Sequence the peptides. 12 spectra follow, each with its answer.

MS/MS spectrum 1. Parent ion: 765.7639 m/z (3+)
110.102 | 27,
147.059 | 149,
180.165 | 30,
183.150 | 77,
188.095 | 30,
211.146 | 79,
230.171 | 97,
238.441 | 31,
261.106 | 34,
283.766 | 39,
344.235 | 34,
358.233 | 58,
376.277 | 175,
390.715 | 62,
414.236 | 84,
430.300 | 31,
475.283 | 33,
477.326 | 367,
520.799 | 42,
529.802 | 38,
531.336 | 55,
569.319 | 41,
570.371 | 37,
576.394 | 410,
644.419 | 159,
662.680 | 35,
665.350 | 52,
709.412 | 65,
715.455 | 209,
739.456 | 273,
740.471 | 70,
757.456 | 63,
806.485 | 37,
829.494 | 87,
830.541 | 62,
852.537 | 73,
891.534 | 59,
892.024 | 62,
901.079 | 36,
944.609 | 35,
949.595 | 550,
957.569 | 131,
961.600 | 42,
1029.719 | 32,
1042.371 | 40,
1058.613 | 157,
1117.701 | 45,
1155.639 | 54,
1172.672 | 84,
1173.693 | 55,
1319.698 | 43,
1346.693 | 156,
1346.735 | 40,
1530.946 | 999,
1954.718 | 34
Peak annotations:
m/z 376.277: y1
m/z 477.326: y2
m/z 576.394: y3
m/z 739.456: y4
m/z 852.537: y5
m/z 949.595: y6
m/z 531.336: b3
m/z 644.419: b4
m/z 715.455: b5
m/z 829.494: b6
m/z 957.569: b7
m/z 1058.613: b8
m/z 1346.693: b10
m/z 183.150: int(PL-CO)
m/z 211.146: int(PL)
m/z 230.171: cleaved tag
Best candidate: [TMT6plex]-SITIANQTNC[Propionamide]PLYVTK[TMT6plex]
How sure: 0.99
Precursor mass error: -0.5 ppm | Share of listed intensity explained: 52% | Taxon: Mus musculus | Measured neutral mass: 2294.270 Da

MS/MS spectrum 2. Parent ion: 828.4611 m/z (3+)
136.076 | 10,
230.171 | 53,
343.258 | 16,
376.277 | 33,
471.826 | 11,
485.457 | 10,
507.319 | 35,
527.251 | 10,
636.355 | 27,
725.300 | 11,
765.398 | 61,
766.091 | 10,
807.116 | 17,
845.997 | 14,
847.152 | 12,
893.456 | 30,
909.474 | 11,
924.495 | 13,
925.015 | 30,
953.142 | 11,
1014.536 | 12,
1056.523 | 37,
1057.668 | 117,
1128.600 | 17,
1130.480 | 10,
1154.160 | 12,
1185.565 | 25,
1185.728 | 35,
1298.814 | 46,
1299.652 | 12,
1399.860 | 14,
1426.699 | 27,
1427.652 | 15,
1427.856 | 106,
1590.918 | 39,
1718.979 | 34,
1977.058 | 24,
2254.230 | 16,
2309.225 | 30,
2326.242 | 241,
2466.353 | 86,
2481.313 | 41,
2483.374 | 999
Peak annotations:
m/z 376.277: y1
m/z 507.319: y2
m/z 636.355: y3
m/z 765.398: y4
m/z 893.456: y5
m/z 1056.523: y6
m/z 1185.565: y7
m/z 1426.699: y9
m/z 1014.536: y12 2+
m/z 343.258: b1
m/z 471.826: b4 2+
m/z 1057.668: b5
m/z 1185.728: b6
m/z 1298.814: b7
m/z 1427.856: b8
m/z 1590.918: b9
m/z 1718.979: b10
m/z 1977.058: b12
m/z 1399.860: a8
m/z 2483.374: p
m/z 136.076: Y immonium
m/z 230.171: cleaved tag
Best candidate: [TMT6plex]-LIK[TMT6plex]EDQLEYQEEMK[TMT6plex]
How sure: 0.99
Precursor mass error: +0.7 ppm | Share of listed intensity explained: 74% | Taxon: Mus musculus | Measured neutral mass: 2482.361 Da

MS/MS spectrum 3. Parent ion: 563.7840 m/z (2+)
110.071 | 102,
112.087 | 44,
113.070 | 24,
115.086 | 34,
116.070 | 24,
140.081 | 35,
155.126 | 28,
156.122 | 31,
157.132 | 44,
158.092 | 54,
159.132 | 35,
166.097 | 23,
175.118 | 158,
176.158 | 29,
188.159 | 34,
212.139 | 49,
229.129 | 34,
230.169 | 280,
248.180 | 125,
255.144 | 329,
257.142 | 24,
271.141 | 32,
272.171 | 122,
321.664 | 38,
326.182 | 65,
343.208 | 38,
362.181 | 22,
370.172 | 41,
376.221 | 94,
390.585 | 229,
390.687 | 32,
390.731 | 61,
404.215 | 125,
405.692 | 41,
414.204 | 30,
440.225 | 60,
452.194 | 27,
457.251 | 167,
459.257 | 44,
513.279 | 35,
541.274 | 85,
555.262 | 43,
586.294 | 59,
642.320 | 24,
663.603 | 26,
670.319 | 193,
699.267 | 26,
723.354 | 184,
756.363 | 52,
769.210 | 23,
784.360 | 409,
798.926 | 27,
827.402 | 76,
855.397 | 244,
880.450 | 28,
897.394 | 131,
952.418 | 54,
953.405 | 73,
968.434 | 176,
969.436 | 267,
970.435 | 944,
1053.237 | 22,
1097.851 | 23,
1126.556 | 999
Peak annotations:
m/z 175.118: y1
m/z 272.171: y2
m/z 343.208: y3
m/z 457.251: y4
m/z 229.129: y4 2+
m/z 586.294: y5
m/z 723.354: y6
m/z 362.181: y6 2+
m/z 404.215: b1
m/z 541.274: b2
m/z 670.319: b3
m/z 784.360: b4
m/z 855.397: b5
m/z 158.092: y1-NH3
m/z 255.144: y2-NH3
m/z 326.182: y3-NH3
m/z 440.225: y4-NH3
m/z 376.221: a1
m/z 513.279: a2
m/z 642.320: a3
m/z 756.363: a4
m/z 827.402: a5
m/z 1126.556: p
m/z 110.071: H immonium
m/z 112.087: R-NH3 immonium
m/z 230.169: cleaved tag
Best candidate: [TMT6plex]-C[Propionamide]HENAPR
How sure: 0.99
Precursor mass error: -1.6 ppm | Share of listed intensity explained: 58% | Taxon: Mus musculus | Measured neutral mass: 1125.553 Da

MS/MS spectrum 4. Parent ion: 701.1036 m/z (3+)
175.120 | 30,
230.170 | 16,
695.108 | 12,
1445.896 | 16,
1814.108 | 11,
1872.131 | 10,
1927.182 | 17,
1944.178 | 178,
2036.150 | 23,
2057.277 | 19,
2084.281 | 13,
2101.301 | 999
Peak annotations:
m/z 175.120: y1
m/z 1445.896: b7
m/z 1814.108: b11
m/z 1927.182: b12
m/z 695.108: p-H2O 3+
m/z 2101.301: p
m/z 230.170: cleaved tag
Best candidate: [TMT6plex]-K[TMT6plex]K[TMT6plex]AEEATPVTALR
How sure: 0.90
Precursor mass error: +0.7 ppm | Share of listed intensity explained: 82% | Measured neutral mass: 2100.289 Da

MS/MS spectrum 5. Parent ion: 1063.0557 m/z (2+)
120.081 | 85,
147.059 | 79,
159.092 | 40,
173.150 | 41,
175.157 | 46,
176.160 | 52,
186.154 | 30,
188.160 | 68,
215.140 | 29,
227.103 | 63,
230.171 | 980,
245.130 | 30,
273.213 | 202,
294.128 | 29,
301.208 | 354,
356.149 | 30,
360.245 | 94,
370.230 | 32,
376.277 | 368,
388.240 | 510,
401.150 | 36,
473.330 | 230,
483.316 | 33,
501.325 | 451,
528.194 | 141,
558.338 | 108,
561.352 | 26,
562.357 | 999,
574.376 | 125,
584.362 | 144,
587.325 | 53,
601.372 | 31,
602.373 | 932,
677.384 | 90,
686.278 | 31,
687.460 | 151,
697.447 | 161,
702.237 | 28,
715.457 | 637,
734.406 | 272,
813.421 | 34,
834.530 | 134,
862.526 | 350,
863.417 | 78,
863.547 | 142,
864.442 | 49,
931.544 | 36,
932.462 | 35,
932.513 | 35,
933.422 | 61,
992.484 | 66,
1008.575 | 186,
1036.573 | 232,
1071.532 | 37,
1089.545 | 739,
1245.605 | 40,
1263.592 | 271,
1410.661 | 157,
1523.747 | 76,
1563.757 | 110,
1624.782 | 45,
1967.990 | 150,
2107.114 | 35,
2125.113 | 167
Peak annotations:
m/z 376.277: y1
m/z 562.357: y2
m/z 677.384: y3
m/z 734.406: y4
m/z 992.484: y6
m/z 1089.545: y7
m/z 1263.592: y8
m/z 1410.661: y9
m/z 1523.747: y10
m/z 1624.782: y11
m/z 301.208: b1
m/z 388.240: b2
m/z 501.325: b3
m/z 602.373: b4
m/z 715.457: b5
m/z 862.526: b6
m/z 1036.573: b7
m/z 1563.757: b12
m/z 1071.532: y7-H2O
m/z 370.230: b2-H2O
m/z 483.316: b3-H2O
m/z 584.362: b4-H2O
m/z 697.447: b5-H2O
m/z 273.213: a1
m/z 360.245: a2
m/z 473.330: a3
m/z 574.376: a4
m/z 687.460: a5
m/z 834.530: a6
m/z 1008.575: a7
m/z 2125.113: p
m/z 215.140: int(LT)
m/z 227.103: int(PE)
m/z 356.149: int(PEE)
m/z 401.150: int(C[Propionamide]PE)
m/z 528.194: int(PEEGD)
m/z 120.081: F immonium
m/z 159.092: W immonium
m/z 230.171: cleaved tag
Best candidate: [TMT6plex]-ASLTLFC[Propionamide]PEEGDWK[TMT6plex]
How sure: 0.99
Precursor mass error: +0.1 ppm | Share of listed intensity explained: 88% | Taxon: Mus musculus | Measured neutral mass: 2124.097 Da

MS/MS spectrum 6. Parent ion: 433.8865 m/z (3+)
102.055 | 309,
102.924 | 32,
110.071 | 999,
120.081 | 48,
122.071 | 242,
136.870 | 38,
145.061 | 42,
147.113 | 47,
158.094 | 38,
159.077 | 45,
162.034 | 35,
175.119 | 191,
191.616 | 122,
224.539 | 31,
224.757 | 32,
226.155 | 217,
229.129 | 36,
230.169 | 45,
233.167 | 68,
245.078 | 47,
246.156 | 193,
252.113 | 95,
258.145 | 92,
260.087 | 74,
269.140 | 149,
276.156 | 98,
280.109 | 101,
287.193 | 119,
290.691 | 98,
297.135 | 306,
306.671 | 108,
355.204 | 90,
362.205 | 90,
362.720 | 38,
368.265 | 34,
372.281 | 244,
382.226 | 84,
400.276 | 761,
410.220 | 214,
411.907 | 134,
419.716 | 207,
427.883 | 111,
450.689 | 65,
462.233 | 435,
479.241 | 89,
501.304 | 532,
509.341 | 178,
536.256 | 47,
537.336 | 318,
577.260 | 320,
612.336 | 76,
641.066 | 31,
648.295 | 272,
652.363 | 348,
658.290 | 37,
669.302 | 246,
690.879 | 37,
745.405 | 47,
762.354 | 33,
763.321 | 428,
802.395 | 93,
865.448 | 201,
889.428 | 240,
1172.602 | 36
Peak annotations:
m/z 175.119: y1
m/z 246.156: y2
m/z 462.233: y4
m/z 577.260: y5
m/z 648.295: y6
m/z 763.321: y7
m/z 450.689: y8 2+
m/z 287.193: b1
m/z 400.276: b2
m/z 537.336: b3
m/z 652.363: b4
m/z 362.205: b5 2+
m/z 419.716: b6 2+
m/z 158.094: y1-NH3
m/z 229.129: y2-NH3
m/z 372.281: a2
m/z 509.341: a3
m/z 427.883: p-H2O 3+
m/z 102.055: E immonium
m/z 110.071: H immonium
m/z 230.169: cleaved tag
Best candidate: [TMT6plex]-GIHDADSEAR
How sure: 0.99
Precursor mass error: -3.2 ppm | Share of listed intensity explained: 56% | Taxon: Mus musculus | Measured neutral mass: 1298.638 Da

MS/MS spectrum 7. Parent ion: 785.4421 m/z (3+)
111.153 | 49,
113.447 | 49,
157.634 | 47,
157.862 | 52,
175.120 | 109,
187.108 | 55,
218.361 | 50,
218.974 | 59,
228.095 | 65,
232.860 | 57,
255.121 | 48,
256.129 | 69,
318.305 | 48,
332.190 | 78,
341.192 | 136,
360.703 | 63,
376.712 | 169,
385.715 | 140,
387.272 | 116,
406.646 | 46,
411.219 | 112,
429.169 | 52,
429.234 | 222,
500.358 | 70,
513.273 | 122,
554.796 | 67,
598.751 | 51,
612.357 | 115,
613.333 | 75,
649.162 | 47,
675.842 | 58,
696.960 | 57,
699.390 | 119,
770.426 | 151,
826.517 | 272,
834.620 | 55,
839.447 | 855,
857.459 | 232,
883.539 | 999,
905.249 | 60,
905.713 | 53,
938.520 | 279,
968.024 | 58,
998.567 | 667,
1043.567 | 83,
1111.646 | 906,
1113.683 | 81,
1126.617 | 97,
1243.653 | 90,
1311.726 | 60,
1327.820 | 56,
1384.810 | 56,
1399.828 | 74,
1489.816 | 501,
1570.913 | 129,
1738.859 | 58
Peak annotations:
m/z 175.120: y1
m/z 387.272: y3
m/z 500.358: y4
m/z 826.517: y7
m/z 883.539: y8
m/z 998.567: y9
m/z 1111.646: y10
m/z 612.357: b4
m/z 699.390: b5
m/z 770.426: b6
m/z 857.459: b7
m/z 1043.567: b9
m/z 839.447: b7-H2O
m/z 938.520: b8-H2O
m/z 187.108: int(SV)
m/z 256.129: int(GPT)
m/z 429.234: int(TVID)
Best candidate: [TMT6plex]-SPPTSASVSTVIDGPTQILVR
How sure: 0.99
Precursor mass error: -0.5 ppm | Share of listed intensity explained: 62% | Taxon: Mus musculus | Measured neutral mass: 2353.304 Da

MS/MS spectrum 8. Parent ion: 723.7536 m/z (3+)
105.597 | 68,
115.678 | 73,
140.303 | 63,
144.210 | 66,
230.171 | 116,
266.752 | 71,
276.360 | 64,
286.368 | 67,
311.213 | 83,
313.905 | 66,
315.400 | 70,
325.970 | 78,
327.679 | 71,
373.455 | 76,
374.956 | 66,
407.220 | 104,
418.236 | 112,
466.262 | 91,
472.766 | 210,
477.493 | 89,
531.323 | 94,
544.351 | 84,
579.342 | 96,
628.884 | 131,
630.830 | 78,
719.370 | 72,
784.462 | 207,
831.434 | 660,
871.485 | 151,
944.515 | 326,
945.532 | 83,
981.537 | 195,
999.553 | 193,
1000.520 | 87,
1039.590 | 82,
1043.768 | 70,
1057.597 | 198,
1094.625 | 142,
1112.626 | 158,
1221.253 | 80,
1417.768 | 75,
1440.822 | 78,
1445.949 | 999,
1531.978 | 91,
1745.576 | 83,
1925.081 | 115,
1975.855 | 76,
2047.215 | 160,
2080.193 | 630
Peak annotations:
m/z 418.236: y4
m/z 531.323: y5
m/z 784.462: y8
m/z 871.485: y9
m/z 999.553: y10
m/z 1112.626: y11
m/z 831.434: b6
m/z 944.515: b7
m/z 1057.597: b8
m/z 981.537: y10-H2O
m/z 1094.625: y11-H2O
m/z 1039.590: b8-H2O
Best candidate: [TMT6plex]-ELTGSNLLLQSPGVLTAAR
How sure: 0.90
Precursor mass error: +1.0 ppm | Share of listed intensity explained: 35% | Taxon: Mus musculus | Measured neutral mass: 2168.239 Da

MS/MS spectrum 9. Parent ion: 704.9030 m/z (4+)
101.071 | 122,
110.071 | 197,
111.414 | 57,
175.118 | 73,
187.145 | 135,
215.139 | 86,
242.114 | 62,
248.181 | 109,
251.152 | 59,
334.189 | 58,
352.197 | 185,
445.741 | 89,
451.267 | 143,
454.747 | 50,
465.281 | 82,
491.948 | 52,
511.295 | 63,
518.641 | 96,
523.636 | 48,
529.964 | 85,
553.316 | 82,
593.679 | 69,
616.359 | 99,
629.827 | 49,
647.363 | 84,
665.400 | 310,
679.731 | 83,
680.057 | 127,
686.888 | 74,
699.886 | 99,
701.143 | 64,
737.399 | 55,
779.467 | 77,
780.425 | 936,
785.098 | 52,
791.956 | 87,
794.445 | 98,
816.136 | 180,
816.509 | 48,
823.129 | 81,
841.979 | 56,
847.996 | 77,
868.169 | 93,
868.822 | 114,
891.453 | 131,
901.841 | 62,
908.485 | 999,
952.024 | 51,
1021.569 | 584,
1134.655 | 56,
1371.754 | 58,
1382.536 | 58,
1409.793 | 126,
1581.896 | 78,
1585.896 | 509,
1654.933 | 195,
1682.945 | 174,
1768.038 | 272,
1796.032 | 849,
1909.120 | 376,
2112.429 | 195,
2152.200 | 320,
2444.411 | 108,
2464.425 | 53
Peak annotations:
m/z 175.118: y1
m/z 451.267: y3
m/z 665.400: y5
m/z 780.425: y6
m/z 908.485: y7
m/z 454.747: y7 2+
m/z 1021.569: y8
m/z 1134.655: y9
m/z 616.359: y10 2+
m/z 1585.896: b12
m/z 1682.945: b13
m/z 841.979: b13 2+
m/z 1796.032: b14
m/z 1909.120: b15
m/z 679.731: b16 3+
m/z 2152.200: b17
m/z 891.453: y7-NH3
m/z 445.741: y7-H2O 2+
m/z 1768.038: a14
m/z 187.145: int(IT-CO)
m/z 215.139: int(IT)
m/z 251.152: int(HI)
m/z 334.189: int(THI-H2O)
m/z 352.197: int(THI)
m/z 465.281: int(THII)
m/z 101.071: Q immonium
m/z 110.071: H immonium
Best candidate: [TMT6plex]-ITHIISIHESPQPLLQDITYLR
How sure: 0.90
Precursor mass error: +1.1 ppm | Share of listed intensity explained: 69% | Taxon: Mus musculus | Measured neutral mass: 2815.583 Da

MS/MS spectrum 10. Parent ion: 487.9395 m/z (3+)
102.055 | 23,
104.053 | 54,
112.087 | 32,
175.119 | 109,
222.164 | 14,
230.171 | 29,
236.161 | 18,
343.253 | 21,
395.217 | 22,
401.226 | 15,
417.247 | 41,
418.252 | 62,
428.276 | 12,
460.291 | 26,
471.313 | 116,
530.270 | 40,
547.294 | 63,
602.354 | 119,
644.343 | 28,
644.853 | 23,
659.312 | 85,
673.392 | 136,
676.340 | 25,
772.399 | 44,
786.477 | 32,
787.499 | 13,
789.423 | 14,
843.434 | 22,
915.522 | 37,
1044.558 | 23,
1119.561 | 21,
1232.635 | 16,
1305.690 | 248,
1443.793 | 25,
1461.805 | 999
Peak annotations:
m/z 175.119: y1
m/z 418.252: y3
m/z 547.294: y4
m/z 676.340: y5
m/z 789.423: y6
m/z 395.217: y6 2+
m/z 1119.561: y9
m/z 343.253: b1
m/z 471.313: b2
m/z 602.354: b3
m/z 673.392: b4
m/z 786.477: b5
m/z 915.522: b6
m/z 1044.558: b7
m/z 644.343: b9 2+
m/z 401.226: y3-NH3
m/z 530.270: y4-NH3
m/z 659.312: y5-NH3
m/z 772.399: y6-NH3
m/z 843.434: y7-NH3
m/z 1461.805: p
m/z 102.055: E immonium
m/z 104.053: M immonium
m/z 112.087: R-NH3 immonium
m/z 230.171: cleaved tag
Best candidate: [TMT6plex]-LQMALEESRR
How sure: 0.99
Precursor mass error: -0.4 ppm | Share of listed intensity explained: 83% | Taxon: Mus musculus | Measured neutral mass: 1460.797 Da

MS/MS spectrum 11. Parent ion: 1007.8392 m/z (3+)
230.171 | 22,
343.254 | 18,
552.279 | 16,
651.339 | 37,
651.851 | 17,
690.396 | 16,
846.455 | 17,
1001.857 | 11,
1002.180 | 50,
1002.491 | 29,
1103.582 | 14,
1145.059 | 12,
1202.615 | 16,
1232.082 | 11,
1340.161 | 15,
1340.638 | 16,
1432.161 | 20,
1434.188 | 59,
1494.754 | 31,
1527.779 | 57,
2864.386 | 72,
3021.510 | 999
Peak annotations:
m/z 690.396: y4
m/z 651.339: y9 2+
m/z 1527.779: y11
m/z 1145.059: y17 2+
m/z 1232.082: y18 2+
m/z 343.254: b1
m/z 846.455: b5
m/z 1103.582: b7
m/z 1202.615: b8
m/z 1494.754: b10
m/z 1002.180: p-NH3 3+
m/z 230.171: cleaved tag
Best candidate: [TMT6plex]-LSEC[Propionamide]LQEVYEPEWPGRDEANK[TMT6plex]
How sure: 0.90
Precursor mass error: +0.1 ppm | Share of listed intensity explained: 19% | Taxon: Mus musculus | Measured neutral mass: 3020.496 Da

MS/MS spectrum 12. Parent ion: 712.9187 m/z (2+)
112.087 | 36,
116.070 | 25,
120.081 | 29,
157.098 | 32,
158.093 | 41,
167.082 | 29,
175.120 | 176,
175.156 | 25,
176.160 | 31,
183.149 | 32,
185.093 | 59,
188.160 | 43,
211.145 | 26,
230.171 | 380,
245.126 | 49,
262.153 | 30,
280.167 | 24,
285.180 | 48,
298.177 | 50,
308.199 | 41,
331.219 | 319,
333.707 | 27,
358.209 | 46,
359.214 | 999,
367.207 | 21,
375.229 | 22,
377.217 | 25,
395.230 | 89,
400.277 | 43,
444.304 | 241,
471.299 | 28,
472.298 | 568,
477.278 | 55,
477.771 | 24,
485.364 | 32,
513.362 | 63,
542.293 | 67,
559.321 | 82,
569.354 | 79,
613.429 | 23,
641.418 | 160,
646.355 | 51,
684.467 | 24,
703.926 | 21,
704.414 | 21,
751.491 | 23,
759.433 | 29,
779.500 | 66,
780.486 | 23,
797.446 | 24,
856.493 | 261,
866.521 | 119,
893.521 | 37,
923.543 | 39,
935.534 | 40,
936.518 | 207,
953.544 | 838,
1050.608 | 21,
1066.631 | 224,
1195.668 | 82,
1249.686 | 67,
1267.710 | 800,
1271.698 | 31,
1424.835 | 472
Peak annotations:
m/z 175.120: y1
m/z 262.153: y2
m/z 559.321: y5
m/z 280.167: y5 2+
m/z 646.355: y6
m/z 759.433: y7
m/z 856.493: y8
m/z 953.544: y9
m/z 477.278: y9 2+
m/z 1066.631: y10
m/z 359.214: b1
m/z 472.298: b2
m/z 569.354: b3
m/z 779.500: b5
m/z 866.521: b6
m/z 1050.608: b8
m/z 158.093: y1-NH3
m/z 245.126: y2-NH3
m/z 358.209: y3-NH3
m/z 542.293: y5-NH3
m/z 935.534: y9-H2O
m/z 936.518: y9-NH3
m/z 331.219: a1
m/z 444.304: a2
m/z 751.491: a5
m/z 703.926: p-H2O 2+
m/z 704.414: p-NH3 2+
m/z 1424.835: p
m/z 157.098: int(SP-CO)
m/z 167.082: int(SP-H2O)
m/z 183.149: int(LP-CO)
m/z 185.093: int(SP)
m/z 211.145: int(LP)
m/z 298.177: int(PLS)
m/z 308.199: int(LPP)
m/z 395.230: int(PPLS)
m/z 112.087: R-NH3 immonium
m/z 230.171: cleaved tag
Best candidate: [TMT6plex]-ELPPLSPSLSR
How sure: 0.99
Precursor mass error: -0.6 ppm | Share of listed intensity explained: 77% | Taxon: Mus musculus | Measured neutral mass: 1423.823 Da

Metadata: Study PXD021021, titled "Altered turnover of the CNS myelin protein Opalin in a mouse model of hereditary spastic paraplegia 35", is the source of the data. Origin (species): Mus musculus. Proteins were cut into peptides with trypsin. Data acquired on LTQ Orbitrap Velos. These are deconvoluted peaks, so an ion of higher charge, the precursor included, can appear at its 1+ m/z.